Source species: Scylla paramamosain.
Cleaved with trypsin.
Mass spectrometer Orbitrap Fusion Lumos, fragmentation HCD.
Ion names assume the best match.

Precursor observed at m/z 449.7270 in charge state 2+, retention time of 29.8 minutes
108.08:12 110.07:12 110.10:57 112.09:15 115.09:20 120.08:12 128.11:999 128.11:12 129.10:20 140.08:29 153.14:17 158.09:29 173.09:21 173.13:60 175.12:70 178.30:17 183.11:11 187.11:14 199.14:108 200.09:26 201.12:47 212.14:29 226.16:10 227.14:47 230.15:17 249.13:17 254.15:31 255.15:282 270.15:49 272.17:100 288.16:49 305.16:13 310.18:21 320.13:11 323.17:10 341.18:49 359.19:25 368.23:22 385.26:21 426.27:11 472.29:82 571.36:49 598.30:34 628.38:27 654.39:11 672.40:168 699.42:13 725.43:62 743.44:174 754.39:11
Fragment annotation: 175.12 (y1 +R) | 598.30 (y4 +M(diox)IF) | 754.39 (y6 +GV) | 158.09 (y1-NH3) | 305.16 (y2-NH3) | 112.09 (imm. R-NH3) | 120.08 (imm. F)
Peptide call: GSGVM(diox)IFR
Conf.: low